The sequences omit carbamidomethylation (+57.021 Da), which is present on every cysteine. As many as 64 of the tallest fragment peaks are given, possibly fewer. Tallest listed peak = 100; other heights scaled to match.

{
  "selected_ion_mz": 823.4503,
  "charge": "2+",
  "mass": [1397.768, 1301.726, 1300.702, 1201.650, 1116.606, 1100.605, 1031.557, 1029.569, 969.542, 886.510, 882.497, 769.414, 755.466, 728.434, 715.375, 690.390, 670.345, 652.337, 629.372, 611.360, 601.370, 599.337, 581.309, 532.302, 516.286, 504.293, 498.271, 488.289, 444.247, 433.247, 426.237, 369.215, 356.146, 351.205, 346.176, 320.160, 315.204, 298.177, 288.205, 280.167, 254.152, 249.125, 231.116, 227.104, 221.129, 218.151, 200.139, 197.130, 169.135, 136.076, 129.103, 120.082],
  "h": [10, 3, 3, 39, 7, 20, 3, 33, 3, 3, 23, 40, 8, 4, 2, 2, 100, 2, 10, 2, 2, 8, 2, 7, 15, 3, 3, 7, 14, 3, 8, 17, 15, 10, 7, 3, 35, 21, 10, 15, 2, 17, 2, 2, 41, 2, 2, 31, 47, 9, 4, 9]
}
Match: TFPVTAFIVPEEPAK
Reliability: 99%
Calculated mass: 1644.8763 Da
Precursor mass error: +5.9 ppm
Intensity explained: 83%
Bond coverage: 11 of 14
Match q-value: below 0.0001
Source protein: Uncharacterized protein (AXX17_At1g09210, A0A178W8C5)
Location: 130-144
Taxon: Arabidopsis thaliana
Precursor neutral mass: 1644.886 Da
Residues the ladder does not order: T1-F2, P10-E11, A14-K15
Peaks accounted for: y2 = 218.151 | y3 = 315.204 | y4 = 444.247 | y6 = 670.345 | y7 = 769.414 | y8 = 882.497 | y9 = 1029.569 | y10 = 1100.605 | y11 = 1201.650 | y13 = 1397.768 | b2 = 249.125 | b3 = 346.176 | y1-H2O = 129.103 | y2-H2O = 200.139 | y3-NH3 = 298.177 | y4-H2O = 426.237 | y6-H2O = 652.337 | y13-H2O 2+ = 690.390 | b2-H2O = 231.116 | a2 = 221.129 | internal PV-CO = 169.135 | internal PV = 197.130 | internal PE = 227.104 | internal TAF = 320.160 | internal PEE = 356.146 | internal PVTA = 369.215 | internal TAFI = 433.247 | internal PVTAF = 516.286 | internal PVTAFI = 629.372 | imm(F) = 120.082

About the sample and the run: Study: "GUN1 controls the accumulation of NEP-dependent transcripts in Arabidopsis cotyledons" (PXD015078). Species sampled: Arabidopsis thaliana. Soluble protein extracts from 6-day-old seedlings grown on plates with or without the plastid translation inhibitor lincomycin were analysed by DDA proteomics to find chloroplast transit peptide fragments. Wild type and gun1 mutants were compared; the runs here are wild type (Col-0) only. The sample: strain: Col-0; genotype: wild type; material: seedlings (cotyledons); treatment: lincomycin; time: 6 days after sowing; extract: soluble protein fraction. Digestion enzyme: trypsin. These spectra were measured on Q Exactive.